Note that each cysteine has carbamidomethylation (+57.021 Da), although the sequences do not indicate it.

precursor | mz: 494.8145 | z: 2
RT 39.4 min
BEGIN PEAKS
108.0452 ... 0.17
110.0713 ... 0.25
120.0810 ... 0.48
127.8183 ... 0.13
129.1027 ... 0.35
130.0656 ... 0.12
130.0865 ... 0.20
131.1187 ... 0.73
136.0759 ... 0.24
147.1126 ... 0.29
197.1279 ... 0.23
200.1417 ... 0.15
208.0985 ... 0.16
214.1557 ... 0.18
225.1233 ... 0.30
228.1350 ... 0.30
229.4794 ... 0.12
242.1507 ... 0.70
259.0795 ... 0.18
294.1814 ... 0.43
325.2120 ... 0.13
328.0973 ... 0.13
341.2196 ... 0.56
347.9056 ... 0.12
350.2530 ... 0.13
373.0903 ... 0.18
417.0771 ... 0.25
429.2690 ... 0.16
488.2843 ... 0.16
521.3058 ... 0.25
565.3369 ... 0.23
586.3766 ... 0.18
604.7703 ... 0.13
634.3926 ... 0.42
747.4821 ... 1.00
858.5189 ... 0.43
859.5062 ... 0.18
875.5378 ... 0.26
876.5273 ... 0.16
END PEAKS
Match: IQILNLFK - almost certain
Elemental formula: C48H81N11O11 | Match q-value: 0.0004 | Neutral mass: 987.614 Da
Ion assignments: 120.0810 is imm(F), 129.1027 is y(1)-H2O, 130.0865 is y(1)-NH3, 147.1126 is y(1), 214.1557 is a(2), 225.1233 is b(2)-NH3, 228.1350 is LN internal, 242.1507 is b(2), 294.1814 is y(2), 341.2196 is ILN internal, 488.2843 is LNLF internal, 521.3058 is y(4), 565.3369 is b(5)-NH3, 634.3926 is y(5), 747.4821 is y(6), 858.5189 is y(7)-NH3, 875.5378 is y(7)

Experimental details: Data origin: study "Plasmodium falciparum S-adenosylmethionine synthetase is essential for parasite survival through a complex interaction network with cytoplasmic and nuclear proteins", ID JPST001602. Experimental condition: organism: Plasmodium falciparum; strain: NF54; extract: streptavidin pull-down of biotinylated proteins; method: nanoLC-MS/MS Orbitrap Exploris 480 DDA positive mode. Proteins were digested with trypsin. Tandem mass spectra were obtained by HCD.